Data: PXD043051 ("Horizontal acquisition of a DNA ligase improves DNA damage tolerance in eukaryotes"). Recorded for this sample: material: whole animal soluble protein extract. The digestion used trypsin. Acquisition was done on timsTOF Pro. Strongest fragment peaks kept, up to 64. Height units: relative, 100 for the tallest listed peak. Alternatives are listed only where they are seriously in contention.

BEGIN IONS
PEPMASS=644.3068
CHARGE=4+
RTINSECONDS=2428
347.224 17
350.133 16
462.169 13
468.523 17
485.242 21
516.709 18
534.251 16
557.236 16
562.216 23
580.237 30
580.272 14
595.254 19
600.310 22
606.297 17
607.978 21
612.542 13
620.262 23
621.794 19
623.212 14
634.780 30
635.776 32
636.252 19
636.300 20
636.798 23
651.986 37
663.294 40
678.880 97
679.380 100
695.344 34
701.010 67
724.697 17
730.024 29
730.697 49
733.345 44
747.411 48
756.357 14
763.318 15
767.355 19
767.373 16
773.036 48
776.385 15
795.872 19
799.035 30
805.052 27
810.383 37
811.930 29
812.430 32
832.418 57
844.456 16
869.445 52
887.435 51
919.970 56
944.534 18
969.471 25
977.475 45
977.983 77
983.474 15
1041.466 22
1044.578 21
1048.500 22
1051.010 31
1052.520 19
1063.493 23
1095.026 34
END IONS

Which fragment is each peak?
679.380 = y12++ M+1; 678.880 = y12++; 977.983 = y17++ M+1; 701.010 = y18+++; 919.970 = y16++; 869.445 = y15++; 747.411 = y13++; 773.036 = y20+++; 977.475 = y17++; 651.986 = y17+++; 812.430 = y14++ M+1; 1051.010 = y18++; 811.930 = y14++; 730.024 = y19+++; 595.254 = b16+++; 347.224 = y3; 350.133 = int(SFD)

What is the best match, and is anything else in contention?
GAEESFDTDEHPRPQSTIETLSK - firm, 99%